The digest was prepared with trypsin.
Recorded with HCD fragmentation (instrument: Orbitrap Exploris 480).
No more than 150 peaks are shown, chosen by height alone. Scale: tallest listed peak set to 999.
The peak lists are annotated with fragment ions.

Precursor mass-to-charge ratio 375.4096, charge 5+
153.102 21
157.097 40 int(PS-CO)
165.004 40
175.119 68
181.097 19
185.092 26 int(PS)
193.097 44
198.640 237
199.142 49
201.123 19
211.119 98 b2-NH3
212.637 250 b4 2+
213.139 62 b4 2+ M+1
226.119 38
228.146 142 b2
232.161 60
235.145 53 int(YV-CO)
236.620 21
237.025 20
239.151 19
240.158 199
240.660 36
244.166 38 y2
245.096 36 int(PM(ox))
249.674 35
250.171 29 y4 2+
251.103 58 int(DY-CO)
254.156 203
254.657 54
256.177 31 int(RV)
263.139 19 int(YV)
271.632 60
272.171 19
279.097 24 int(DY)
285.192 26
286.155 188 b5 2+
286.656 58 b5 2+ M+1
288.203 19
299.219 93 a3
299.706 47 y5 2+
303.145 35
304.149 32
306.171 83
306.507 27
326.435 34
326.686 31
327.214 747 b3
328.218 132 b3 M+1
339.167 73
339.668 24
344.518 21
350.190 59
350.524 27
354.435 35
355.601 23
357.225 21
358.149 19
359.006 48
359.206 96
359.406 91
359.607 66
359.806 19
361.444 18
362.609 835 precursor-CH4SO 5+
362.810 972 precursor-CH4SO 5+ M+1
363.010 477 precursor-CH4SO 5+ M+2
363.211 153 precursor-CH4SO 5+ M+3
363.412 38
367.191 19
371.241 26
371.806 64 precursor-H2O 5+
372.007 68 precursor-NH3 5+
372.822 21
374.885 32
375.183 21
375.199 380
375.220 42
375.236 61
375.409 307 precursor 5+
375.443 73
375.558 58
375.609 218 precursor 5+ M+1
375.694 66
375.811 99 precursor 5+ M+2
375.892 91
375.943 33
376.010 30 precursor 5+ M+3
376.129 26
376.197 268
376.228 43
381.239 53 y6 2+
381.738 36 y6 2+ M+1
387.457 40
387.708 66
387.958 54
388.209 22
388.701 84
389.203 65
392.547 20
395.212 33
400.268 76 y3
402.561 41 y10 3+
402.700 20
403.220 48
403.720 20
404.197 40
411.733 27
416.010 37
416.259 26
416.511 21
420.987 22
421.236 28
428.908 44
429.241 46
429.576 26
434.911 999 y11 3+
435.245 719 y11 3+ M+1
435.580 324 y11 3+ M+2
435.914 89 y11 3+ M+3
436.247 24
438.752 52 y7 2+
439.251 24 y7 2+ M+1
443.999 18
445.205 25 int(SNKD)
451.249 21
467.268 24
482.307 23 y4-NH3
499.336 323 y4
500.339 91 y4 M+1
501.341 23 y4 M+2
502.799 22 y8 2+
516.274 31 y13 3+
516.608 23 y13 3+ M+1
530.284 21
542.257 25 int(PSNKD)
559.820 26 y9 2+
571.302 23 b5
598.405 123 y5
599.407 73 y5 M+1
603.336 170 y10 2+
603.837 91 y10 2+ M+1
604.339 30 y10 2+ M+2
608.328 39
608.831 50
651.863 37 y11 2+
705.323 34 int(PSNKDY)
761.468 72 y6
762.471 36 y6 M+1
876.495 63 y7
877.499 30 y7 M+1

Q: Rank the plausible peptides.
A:
- ARVPM(ox)PSNKDYVVRPK - very high

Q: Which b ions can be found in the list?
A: b2, b3, b4 and b5.